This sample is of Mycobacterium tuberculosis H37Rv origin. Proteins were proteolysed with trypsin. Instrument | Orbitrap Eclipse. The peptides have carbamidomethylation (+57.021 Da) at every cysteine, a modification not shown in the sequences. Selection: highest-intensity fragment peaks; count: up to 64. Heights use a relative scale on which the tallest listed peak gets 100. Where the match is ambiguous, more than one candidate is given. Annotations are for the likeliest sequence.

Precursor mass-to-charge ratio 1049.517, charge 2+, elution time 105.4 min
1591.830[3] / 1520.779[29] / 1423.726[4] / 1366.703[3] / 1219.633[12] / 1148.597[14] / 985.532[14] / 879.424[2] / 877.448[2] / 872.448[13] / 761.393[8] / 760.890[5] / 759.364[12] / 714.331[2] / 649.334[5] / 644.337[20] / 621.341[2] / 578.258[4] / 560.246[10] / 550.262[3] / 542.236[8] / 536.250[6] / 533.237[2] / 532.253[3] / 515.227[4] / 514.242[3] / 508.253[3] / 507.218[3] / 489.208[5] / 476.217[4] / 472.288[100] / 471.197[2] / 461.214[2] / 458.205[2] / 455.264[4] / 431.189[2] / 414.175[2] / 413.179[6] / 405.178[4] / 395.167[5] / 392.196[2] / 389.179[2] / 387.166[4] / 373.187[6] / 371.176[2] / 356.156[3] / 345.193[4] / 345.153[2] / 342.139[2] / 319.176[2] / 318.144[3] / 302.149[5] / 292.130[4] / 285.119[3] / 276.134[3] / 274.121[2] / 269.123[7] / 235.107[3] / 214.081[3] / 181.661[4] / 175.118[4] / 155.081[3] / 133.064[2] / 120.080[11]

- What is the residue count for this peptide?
  21 residues long.

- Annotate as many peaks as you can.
  175.118 y1, 472.288 y4, 644.337 y6, 759.364 y7, 872.448 y8, 985.532 y9, 1148.597 y10, 1219.633 y11, 1366.703 y12, 1423.726 y13, 1520.779 y14, 760.890 y14^2, 276.134 b3, 507.218 b6, 578.258 b7, 455.264 y4-NH3, 345.153 b4-H2O, 489.208 b6-H2O, 560.246 b7-H2O, 550.262 a7, 155.081 int. PG, 235.107 int. FS, 274.121 int. GFS-H2O, 292.130 int. GFS, 302.149 int. PGF, 373.187 int. APGF, 536.250 int. PGFAY, 649.334 int. PGFAYL, 120.080 imm(F), 761.393 y14^2 M+1

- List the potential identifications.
  AGFSGSAPGFAYLIDGDPSLR, 0.99

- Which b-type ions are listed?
  b3, b6 and b7.